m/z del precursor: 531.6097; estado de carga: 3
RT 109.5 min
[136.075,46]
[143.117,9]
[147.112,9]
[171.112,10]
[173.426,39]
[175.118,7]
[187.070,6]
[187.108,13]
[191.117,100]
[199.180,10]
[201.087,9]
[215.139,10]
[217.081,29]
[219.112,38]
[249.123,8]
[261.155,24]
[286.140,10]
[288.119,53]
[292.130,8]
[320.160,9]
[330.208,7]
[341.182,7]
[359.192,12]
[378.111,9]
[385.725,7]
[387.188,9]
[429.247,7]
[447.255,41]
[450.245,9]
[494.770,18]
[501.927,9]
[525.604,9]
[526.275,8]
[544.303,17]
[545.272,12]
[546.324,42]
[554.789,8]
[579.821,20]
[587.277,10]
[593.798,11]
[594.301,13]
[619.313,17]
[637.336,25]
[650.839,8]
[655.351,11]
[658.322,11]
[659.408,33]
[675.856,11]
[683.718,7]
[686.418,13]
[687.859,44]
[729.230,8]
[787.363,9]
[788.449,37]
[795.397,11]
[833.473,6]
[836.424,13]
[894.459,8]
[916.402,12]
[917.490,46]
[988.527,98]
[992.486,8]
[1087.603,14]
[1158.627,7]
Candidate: AFTDAVAEELVK[+58.0055]GGK [75%]
Peak annotations: 143.117 -> internal AV-CO | 147.112 -> y1 | 171.112 -> internal AV | 187.070 -> internal DA | 187.108 -> y2-NH3 | 191.117 -> a2 | 201.087 -> internal AE | 217.081 -> internal TD | 219.112 -> b2 | 249.123 -> internal FT | 261.155 -> y3 | 286.140 -> internal DAV | 288.119 -> internal TDA | 320.160 -> b3 | 330.208 -> y6++ | 385.725 -> y7-H2O++ | 387.188 -> internal TDAV | 429.247 -> y4-H2O | 447.255 -> y4 | 450.245 -> y8-H2O++ | 494.770 -> y9++ | 525.604 -> precursor-H2O+++ | 544.303 -> y10++ | 546.324 -> y5 | 579.821 -> y11++ | 587.277 -> b6-H2O | 637.336 -> y12++ | 658.322 -> b7-H2O | 659.408 -> y6 | 687.859 -> y13++ | 787.363 -> b8-H2O | 788.449 -> y7 | 916.402 -> b9-H2O | 917.490 -> y8 | 988.527 -> y9 | 1087.603 -> y10 | 1158.627 -> y11

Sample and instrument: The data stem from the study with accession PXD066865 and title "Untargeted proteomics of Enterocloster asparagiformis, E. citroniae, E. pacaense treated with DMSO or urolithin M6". Recorded for this sample: material: cell lysate; treatment: vehicle (DMSO); time: 4 h. Enzyme: trypsin. The mass spectrometer used for acquisition was Orbitrap Fusion.